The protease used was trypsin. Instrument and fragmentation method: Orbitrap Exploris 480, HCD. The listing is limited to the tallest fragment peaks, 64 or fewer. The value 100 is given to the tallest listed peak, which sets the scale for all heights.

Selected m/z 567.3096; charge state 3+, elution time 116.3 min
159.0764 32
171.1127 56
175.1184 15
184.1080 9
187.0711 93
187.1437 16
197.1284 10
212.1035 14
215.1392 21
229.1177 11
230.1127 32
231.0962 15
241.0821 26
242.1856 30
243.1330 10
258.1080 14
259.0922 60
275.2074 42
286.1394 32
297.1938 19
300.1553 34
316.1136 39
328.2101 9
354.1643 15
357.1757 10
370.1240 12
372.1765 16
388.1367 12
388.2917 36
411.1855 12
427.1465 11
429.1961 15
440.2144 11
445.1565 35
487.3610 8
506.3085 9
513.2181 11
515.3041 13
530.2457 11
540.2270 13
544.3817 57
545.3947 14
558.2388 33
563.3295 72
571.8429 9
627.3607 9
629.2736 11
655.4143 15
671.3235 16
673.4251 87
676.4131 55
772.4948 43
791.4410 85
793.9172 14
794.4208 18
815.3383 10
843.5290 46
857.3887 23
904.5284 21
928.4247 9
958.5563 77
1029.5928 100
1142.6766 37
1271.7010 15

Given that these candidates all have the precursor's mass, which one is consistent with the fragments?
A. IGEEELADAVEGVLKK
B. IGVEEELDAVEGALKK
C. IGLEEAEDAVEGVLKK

Best fit: A
b and y ion matches: 20 for A, 4 for B and 12 for C.

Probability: 0.99
Assigned peaks: 275.2074 y2 +KK | 388.2917 y3 +L | 487.3610 y4 +V | 544.3817 y5 +G | 673.4251 y6 +E | 772.4948 y7 +V | 843.5290 y8 +A | 958.5563 y9 +D | 1029.5928 y10 +A | 515.3041 y10²⁺ | 1142.6766 y11 +L | 571.8429 y11²⁺ | 793.9172 y15²⁺ | 171.1127 b2 +IG | 300.1553 b3 +E | 429.1961 b4 +E | 558.2388 b5 +E | 671.3235 b6 +L | 857.3887 b8 +AD | 928.4247 b9 +A | 655.4143 y6-H2O | 328.2101 y6-H2O²⁺ | 563.3295 y11-NH3²⁺ | 627.3607 y12-H2O²⁺ | 411.1855 b4-H2O | 540.2270 b5-H2O | 530.2457 a5 | 159.0764 int. GE-CO | 187.0711 int. GE | 215.1392 int. EL-CO | 229.1177 int. VE | 231.0962 int. EE-CO | 241.0821 int. EE-H2O | 242.1856 int. LK | 243.1330 int. EL | 258.1080 int. ADA | 259.0922 int. EE | 286.1394 int. DAV | 316.1136 int. GEE | 354.1643 int. EEL-H2O | 357.1757 int. ADAV | 370.1240 int. EEE-H2O | 372.1765 int. EEL | 388.1367 int. EEE | 445.1565 int. GEEE | 794.4208 y15²⁺ 13C
Looks chimeric with: AGTLDIGAFLR (2+, m/z 567.32): 175.1184 y1 | 230.1127 b3 | 506.3085 y4 | 676.4131 y6 | 791.4410 y7 | 904.5284 y8